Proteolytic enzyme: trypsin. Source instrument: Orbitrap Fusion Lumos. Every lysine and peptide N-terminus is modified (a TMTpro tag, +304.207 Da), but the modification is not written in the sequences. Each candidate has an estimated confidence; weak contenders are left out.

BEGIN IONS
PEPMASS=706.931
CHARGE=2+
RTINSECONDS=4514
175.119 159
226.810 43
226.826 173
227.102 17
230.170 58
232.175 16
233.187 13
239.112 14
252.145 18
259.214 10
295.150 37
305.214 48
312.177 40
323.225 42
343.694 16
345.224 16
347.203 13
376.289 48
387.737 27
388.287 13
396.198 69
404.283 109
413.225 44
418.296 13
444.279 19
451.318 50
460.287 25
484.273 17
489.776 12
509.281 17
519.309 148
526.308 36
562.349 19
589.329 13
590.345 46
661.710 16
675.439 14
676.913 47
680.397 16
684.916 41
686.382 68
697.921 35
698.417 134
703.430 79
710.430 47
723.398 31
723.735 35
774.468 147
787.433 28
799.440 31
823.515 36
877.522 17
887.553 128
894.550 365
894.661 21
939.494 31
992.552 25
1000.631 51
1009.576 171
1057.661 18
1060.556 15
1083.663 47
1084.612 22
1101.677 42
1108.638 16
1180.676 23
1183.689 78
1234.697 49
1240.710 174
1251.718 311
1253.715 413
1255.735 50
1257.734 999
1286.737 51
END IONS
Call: VDALALITHR
ID confidence: 99%
Explained intensity: 40% | Backbone bonds with an ion: 9 of 9 | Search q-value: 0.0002 | Neutral mass: 1411.847 Da
Peaks accounted for: 175.12: y1 | 312.18: y2 | 413.23: y3 | 526.31: y4 | 710.43: y6 | 823.52: y7 | 894.55: y8 | 1009.58: y9 | 404.28: b1 | 519.31: b2 | 590.35: b3 | 703.43: b4 | 774.47: b5 | 887.55: b6 | 1000.63: b7 | 1101.68: b8 | 295.15: y2-NH3 | 396.20: y3-NH3 | 509.28: y4-NH3 | 347.20: y6-NH3++ | 877.52: y8-NH3 | 992.55: y9-NH3 | 1083.66: b8-H2O | 376.29: a1 | 562.35: a3 | 675.44: a4 | 697.92: precursor-H2O++ | 698.42: precursor-NH3++ | 305.21: tag ion